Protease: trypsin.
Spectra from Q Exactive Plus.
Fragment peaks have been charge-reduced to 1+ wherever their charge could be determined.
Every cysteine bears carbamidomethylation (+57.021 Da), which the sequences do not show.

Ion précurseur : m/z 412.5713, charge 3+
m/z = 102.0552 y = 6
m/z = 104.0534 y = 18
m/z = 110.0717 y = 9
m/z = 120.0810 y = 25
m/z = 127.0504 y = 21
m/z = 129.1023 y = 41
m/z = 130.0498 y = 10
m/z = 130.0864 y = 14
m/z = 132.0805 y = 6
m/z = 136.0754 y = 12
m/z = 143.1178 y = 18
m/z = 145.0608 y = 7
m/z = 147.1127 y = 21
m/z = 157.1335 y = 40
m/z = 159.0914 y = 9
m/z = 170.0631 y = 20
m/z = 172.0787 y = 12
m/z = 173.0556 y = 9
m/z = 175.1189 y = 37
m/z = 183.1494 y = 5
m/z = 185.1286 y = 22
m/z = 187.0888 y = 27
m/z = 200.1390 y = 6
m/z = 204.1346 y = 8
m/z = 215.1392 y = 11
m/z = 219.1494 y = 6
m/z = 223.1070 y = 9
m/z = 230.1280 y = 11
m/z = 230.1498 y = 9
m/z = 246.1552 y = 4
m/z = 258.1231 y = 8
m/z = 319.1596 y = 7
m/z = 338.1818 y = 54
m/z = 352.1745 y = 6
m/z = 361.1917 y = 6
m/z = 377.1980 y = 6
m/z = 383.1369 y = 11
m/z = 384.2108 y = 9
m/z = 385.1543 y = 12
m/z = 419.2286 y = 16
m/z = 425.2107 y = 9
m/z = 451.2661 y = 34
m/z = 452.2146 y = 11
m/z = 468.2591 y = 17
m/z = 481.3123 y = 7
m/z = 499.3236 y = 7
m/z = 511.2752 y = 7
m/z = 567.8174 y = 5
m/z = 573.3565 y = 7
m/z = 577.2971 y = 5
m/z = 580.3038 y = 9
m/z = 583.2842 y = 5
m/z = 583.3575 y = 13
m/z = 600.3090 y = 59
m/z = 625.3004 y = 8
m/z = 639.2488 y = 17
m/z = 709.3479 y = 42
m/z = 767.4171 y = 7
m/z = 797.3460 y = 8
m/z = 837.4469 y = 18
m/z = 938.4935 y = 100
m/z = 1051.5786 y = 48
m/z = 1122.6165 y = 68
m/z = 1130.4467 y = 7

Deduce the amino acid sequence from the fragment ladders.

The precursor at m/z 412.5713 with charge 3+ has a neutral mass of 1234.692 Da.

y ladder as read from the C-terminus, with water plus a proton (19.018) as the base:
y1 175.1189: +156.1011 = R
y2 338.1818: +163.0629 = Y
y3 451.2661: +113.0843 = L/I
y4 580.3038: +129.0377 = E
y5 709.3479: +129.0441 = E
y6 837.4469: +128.0990 = K
y7 938.4935: +101.0466 = T
y8 1051.5786: +113.0851 = L/I
y9 1122.6165: +71.0379 = A
From the final y ion to the full peptide (MH+): 113.08 = L/I

The match is the peptide LAITKEELYR. Its calculated mass is 1234.692 Da. Caveat: nothing in these steps tells L from I.

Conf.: 99%
Fragment annotation:
  102.0552 immonium E
  136.0754 immonium Y
  157.1335 a2
  175.1189 y1
  185.1286 b2
  215.1392 IT internal
  230.1498 TK internal
  338.1818 y2
  419.2286 y6^2
  451.2661 y3
  580.3038 y4
  709.3479 y5
  837.4469 y6
  938.4935 y7
  1051.5786 y8
  1122.6165 y9